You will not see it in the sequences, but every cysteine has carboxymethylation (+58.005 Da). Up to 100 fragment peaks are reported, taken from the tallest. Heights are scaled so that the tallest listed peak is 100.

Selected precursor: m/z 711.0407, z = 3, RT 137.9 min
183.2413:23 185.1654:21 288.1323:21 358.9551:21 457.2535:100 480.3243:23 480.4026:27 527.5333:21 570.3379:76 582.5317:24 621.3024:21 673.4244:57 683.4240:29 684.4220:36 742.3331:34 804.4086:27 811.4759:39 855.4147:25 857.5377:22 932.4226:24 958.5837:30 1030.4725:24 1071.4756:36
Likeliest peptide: TWWNQFSVSALQLLPANR - 0.90
Modifications: none
Cleavages seen: 5 of 17
Annotated peaks: 288.1323 = b2+ | 457.2535 = y4+ | 570.3379 = y5+ | 683.4240 = y6+ | 811.4759 = y7+ | 932.4226 = b7-H2O+

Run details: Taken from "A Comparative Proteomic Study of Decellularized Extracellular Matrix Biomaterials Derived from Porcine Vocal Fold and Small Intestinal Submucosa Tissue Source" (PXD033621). The sample was sourced from Sus scrofa. Recorded for this sample: material: vocal fold; treatment: native (not decellularized). Digested with trypsin. The mass spectrometer used for acquisition was Orbitrap Fusion.